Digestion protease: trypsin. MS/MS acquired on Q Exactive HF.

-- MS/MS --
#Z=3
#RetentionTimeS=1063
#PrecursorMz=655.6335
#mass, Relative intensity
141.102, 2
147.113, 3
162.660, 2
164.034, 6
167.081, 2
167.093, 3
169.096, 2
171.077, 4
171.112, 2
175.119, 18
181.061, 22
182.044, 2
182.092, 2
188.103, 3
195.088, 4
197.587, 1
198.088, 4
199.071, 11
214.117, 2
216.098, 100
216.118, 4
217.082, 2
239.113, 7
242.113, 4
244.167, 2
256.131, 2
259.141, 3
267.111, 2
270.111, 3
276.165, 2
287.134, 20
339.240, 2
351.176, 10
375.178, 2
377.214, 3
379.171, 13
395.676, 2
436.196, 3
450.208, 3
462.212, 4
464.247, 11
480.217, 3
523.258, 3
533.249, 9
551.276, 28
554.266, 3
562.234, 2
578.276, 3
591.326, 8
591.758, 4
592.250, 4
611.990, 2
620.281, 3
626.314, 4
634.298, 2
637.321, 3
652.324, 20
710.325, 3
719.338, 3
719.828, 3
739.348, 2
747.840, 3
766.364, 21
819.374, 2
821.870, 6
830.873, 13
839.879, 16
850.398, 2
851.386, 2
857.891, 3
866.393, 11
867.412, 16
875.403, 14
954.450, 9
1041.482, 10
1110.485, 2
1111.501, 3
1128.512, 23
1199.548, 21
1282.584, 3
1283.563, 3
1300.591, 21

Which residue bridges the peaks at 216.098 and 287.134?
The distance between the peaks is 71.036, which fits the residue mass of alanine (A), 71.037.

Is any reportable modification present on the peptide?
No.

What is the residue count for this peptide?
20 residues in total.

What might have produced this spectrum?
SQAPSGHTASSSTNTSSTTR
Probability: 99%
Alternatives: -

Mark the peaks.
175.119 y_1 +R
276.165 y_2 +T
377.214 y_3 +T
464.247 y_4 +S
551.276 y_5 +S
652.324 y_6 +T
766.364 y_7 +N
867.412 y_8 +T
954.450 y_9 +S
1041.482 y_10 +S
1128.512 y_11 +S
1300.591 y_13 +TA
719.338 y_14++ +H
747.840 y_15++ +G
839.879 y_17++ +PS
875.403 y_18++ +A
216.098 b_2 +SQ
287.134 b_3 +A
375.178 y_7-NH3++
850.398 y_8-NH3
1110.485 y_11-H2O
1111.501 y_11-NH3
1282.584 y_13-H2O
1283.563 y_13-NH3
710.325 y_14-H2O++
830.873 y_17-H2O++
866.393 y_18-H2O++
198.088 b_2-H2O
199.071 b_2-NH3
270.111 b_3-NH3
819.374 b_9-H2O
591.758 b_13-NH3++
188.103 a_2
259.141 a_3
141.102 int(AP-CO)
167.093 int(GH-CO)
169.096 int(AP)
195.088 int(GH)
239.113 int(HT)
242.113 int(PSG)
256.131 int(APS)
379.171 int(PSGH)
480.217 int(PSGHT)

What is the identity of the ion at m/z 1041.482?
The peak at m/z 1041.482 comes from y_10, that is, the last 10 residues (SSTNTSSTTR), charge 1+.